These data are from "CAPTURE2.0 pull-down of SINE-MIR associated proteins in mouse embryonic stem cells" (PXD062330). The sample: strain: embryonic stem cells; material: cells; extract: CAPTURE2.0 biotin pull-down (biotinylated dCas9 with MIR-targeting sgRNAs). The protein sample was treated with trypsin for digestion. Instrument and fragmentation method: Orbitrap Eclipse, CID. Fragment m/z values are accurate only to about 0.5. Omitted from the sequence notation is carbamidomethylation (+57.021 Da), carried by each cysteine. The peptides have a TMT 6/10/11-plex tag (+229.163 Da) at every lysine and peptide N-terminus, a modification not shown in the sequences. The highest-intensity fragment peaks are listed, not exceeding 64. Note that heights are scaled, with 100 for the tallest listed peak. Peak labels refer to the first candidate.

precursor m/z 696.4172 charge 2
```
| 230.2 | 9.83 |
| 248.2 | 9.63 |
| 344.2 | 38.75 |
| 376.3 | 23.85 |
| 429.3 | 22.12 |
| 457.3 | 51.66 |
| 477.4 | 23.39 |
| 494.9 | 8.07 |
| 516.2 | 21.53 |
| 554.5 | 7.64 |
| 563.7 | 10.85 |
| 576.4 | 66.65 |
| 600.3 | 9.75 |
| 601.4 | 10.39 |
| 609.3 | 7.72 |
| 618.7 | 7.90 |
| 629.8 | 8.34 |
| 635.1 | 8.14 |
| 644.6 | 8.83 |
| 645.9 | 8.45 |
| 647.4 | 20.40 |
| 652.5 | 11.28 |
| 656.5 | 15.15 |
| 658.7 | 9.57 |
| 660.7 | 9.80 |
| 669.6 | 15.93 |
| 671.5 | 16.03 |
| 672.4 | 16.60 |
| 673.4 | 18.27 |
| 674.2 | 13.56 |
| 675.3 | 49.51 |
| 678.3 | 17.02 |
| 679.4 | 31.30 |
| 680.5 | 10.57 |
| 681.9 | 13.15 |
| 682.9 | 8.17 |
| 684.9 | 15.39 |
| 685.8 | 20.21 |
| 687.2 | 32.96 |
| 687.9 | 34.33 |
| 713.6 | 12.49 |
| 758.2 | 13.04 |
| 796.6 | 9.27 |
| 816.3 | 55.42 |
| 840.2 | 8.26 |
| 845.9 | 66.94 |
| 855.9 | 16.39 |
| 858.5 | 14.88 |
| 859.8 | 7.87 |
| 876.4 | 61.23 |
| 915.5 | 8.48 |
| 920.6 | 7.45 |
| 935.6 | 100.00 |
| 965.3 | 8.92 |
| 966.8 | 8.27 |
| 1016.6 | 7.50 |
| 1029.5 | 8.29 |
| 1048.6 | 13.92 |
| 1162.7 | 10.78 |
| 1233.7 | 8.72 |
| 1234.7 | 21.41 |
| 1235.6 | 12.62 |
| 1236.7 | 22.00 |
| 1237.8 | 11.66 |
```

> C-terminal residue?
Lysine [K].

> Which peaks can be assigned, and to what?
344.2 is b1 | 376.3 is y1 | 429.3 is a2 | 457.3 is b2 | 477.4 is y2 | 554.5 is b3 | 576.4 is y3 | 673.4 is y4-H2O or a4 | 687.2 is prec-H2O(2+) | 816.3 is b5 | 915.5 is b6 | 935.6 is y6 | 1016.6 is b7 | 1048.6 is y7

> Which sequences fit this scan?
NLPFDVTK (confidence 98%)

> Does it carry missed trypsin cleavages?
No.